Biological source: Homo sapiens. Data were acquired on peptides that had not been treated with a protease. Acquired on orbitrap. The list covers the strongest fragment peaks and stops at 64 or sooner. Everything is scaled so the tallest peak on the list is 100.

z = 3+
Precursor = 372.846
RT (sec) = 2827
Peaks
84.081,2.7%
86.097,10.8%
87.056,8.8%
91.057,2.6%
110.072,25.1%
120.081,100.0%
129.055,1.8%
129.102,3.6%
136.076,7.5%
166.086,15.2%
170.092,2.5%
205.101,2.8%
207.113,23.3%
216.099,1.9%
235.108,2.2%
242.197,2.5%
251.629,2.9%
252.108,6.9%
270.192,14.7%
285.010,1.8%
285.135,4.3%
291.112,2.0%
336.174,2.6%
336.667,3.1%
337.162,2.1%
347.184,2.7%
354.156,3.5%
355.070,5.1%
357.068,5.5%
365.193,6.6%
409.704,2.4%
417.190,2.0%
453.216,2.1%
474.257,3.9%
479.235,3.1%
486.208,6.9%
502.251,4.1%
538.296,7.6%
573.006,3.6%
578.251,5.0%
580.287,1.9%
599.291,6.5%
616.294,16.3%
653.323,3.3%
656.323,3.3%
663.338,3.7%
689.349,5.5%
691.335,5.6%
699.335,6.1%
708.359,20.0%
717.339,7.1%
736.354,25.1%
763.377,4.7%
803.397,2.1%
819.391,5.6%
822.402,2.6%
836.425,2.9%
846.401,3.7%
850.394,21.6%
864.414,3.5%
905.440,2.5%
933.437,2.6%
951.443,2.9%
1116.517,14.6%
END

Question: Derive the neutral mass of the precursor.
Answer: 1115.516 Da [(m/z − 1.00728) × 3].

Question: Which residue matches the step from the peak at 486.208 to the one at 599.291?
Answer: The difference is 113.083, which corresponds to leucine or isoleucine (L/I), residue mass 113.084.

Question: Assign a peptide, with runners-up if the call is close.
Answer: SFHNIHNTF
Reliability: high, 99%
Not ruled out: none

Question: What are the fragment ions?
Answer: 86.097 -> imm. L/I, 87.056 -> imm. N, 110.072 -> imm. H, 120.081 -> imm. F, 166.086 -> y1, 207.113 -> a2, 216.099 -> int NT, 235.108 -> b2, 252.108 -> int HN, 285.135 -> int FH, 354.156 -> b3-H2O, 365.193 -> int HNI, 417.190 -> b7-NH3^2, 479.235 -> int NIHN, 486.208 -> b4, 502.251 -> int HNIH, 599.291 -> b5, 708.359 -> a6, 736.354 -> b6, 822.402 -> a7, 850.394 -> b7, 864.414 -> y7-H2O, 933.437 -> b8-H2O, 951.443 -> b8, 1116.517 -> p

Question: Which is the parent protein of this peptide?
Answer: Mitotic checkpoint protein BUB3 (BUB3, O43684), residues 241 to 249.